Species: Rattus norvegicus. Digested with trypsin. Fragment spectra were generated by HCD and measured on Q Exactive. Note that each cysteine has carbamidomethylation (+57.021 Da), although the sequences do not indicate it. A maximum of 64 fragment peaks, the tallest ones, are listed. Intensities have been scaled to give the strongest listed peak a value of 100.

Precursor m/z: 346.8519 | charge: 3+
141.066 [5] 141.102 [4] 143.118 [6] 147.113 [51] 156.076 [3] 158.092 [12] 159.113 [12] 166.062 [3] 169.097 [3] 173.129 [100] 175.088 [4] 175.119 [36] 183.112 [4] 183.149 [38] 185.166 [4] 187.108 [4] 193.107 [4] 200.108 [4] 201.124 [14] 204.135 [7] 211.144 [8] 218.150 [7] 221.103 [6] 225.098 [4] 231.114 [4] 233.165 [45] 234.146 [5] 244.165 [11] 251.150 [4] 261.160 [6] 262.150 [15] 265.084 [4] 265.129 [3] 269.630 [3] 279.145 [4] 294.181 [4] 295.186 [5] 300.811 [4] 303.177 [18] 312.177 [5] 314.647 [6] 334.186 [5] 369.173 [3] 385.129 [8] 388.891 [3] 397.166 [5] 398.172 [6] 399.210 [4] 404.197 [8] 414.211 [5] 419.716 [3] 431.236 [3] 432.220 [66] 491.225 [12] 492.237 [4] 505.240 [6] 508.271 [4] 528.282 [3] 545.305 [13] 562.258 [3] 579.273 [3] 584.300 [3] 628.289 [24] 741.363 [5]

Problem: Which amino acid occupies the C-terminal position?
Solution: The residue is lysine (K).

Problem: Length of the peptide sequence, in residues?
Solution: A total of 9 residues.

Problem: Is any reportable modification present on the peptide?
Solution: Negative.

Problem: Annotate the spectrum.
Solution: 147.113 [y1], 173.129 [a2], 183.112 [b2-H2O], 201.124 [b2], 244.165 [y2], 314.647 [y5++], 385.129 [internal HSC], 404.197 [y3], 419.716 [y7++], 491.225 [y4], 628.289 [y5], 741.363 [y6]

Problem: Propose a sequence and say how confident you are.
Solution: SIPIHSCPK, very high

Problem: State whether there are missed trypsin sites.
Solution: None present.

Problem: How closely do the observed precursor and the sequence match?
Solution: The calculated m/z equals 346.8515; accordingly, the error equals +1.0 ppm.

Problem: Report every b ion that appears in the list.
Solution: b2.

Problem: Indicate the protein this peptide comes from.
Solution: Optineurin (Optn, Q8R5M4), residues 557 to 565; number of other genes with the same peptide: 3.